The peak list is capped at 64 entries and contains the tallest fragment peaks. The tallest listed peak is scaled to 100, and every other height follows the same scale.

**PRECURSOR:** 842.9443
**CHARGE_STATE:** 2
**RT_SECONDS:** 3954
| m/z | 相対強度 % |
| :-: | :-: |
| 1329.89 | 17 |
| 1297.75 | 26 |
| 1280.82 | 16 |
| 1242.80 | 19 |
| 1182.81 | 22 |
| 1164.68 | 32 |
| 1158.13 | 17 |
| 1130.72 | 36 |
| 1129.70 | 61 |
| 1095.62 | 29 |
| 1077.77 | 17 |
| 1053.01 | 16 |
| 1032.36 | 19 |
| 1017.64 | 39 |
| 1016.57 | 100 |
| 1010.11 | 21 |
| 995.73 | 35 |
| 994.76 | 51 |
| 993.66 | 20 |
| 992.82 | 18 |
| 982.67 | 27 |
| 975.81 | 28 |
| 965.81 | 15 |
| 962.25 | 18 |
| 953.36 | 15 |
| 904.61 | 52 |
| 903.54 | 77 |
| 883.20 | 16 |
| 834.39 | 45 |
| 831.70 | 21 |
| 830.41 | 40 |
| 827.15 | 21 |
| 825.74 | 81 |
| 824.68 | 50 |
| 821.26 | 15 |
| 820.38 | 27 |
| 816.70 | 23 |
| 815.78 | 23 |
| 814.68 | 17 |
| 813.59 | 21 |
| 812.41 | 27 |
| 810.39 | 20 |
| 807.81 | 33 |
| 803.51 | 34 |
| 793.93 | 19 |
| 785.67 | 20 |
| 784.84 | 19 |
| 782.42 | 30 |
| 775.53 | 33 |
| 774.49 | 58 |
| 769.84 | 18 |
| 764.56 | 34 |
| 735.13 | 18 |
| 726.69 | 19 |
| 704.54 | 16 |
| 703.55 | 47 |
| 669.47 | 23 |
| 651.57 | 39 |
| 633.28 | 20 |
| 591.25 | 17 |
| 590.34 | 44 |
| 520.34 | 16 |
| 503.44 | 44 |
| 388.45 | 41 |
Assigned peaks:
* 388.45 = y4
* 503.44 = y5 +N[Deamidated]
* 590.34 = y6 +S
* 703.55 = y7 +L
* 774.49 = y8 +A
* 903.54 = y9 +E
* 1016.57 = y10 +I
* 1129.70 = y11 +L
* 1242.80 = y12 +L
* 1329.89 = y13 +S
* 669.47 = b8
* 782.42 = b9 +I
* 982.67 = b11 +EA
* 1095.62 = b12 +L
* 1182.81 = b13 +S
* 1297.75 = b14 +N[Deamidated]
* 1164.68 = b13-H2O
* 834.39 = precursor-H2O++
* 591.25 = y6 M+1
* 704.54 = y7 M+1
* 775.53 = y8 M+1
* 904.61 = y9 M+1
* 1017.64 = y10 M+1
* 1130.72 = y11 M+1
Sequences that fit:
* GPGGSSLLIEALSN[Deamidated]SGPK - confident, 98%
Molecular formula: C72H121N19O27; Calculated monoisotopic mass: 1683.8679 Da; Mass error: +3.6 ppm; Backbone bonds with an ion: 10 of 17; Source protein: Translational activator of cytochrome c oxidase 1 (Taco1, Q8K0Z7)

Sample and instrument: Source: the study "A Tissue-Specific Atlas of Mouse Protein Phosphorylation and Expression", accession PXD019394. The sample is from Mus musculus. The enzyme used for digestion was trypsin. Data were collected with CID fragmentation on LTQ Orbitrap. The fragment scans are low resolution (about ±0.5 m/z).